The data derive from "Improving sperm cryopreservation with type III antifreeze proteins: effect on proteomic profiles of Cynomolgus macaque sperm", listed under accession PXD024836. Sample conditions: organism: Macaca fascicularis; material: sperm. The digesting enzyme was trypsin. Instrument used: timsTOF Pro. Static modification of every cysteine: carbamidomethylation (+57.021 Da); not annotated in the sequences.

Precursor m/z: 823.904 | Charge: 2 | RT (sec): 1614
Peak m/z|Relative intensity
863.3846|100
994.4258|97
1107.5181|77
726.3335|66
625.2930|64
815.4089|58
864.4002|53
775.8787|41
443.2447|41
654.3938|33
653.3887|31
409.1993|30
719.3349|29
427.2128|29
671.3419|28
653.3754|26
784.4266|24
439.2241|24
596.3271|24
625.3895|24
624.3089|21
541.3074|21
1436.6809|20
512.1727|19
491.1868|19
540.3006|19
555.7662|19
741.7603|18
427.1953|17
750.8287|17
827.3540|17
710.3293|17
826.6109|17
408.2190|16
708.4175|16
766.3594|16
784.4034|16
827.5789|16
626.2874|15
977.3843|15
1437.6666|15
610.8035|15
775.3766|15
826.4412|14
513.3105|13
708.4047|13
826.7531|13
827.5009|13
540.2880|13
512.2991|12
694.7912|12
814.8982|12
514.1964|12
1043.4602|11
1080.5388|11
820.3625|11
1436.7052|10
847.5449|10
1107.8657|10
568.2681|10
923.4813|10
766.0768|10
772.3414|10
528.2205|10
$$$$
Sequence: PISELLMHTGETYR [very strong]
Modifications: none | Elemental formula: C72H115N19O23S | Calculated monoisotopic mass: 1645.8134 Da | Intensity explained: 51% | Residues whose order the peaks leave open: S3-E4, T12-R14
Fragment ions:
m/z 863.3846: y(7)+
m/z 994.4258: y(8)+
m/z 1107.5181: y(9)+
m/z 726.3335: y(6)+
m/z 625.2930: y(5)+
m/z 815.4089: prec-NH3++
m/z 443.2447: int(ISEL)
m/z 653.3887: b(6)+
m/z 409.1993: b(4)-H2O+
m/z 427.2128: b(4)+
m/z 784.4266: b(7)+
m/z 439.2241: y(3)+
m/z 625.3895: a(6)+
m/z 1436.6809: y(12)+
m/z 540.3006: b(5)+
m/z 710.3293: y(12)-NH3++
m/z 610.8035: y(10)++
m/z 775.3766: y(13)++
m/z 540.2880: b(10)++
m/z 814.8982: prec-H2O++
m/z 568.2681: y(4)+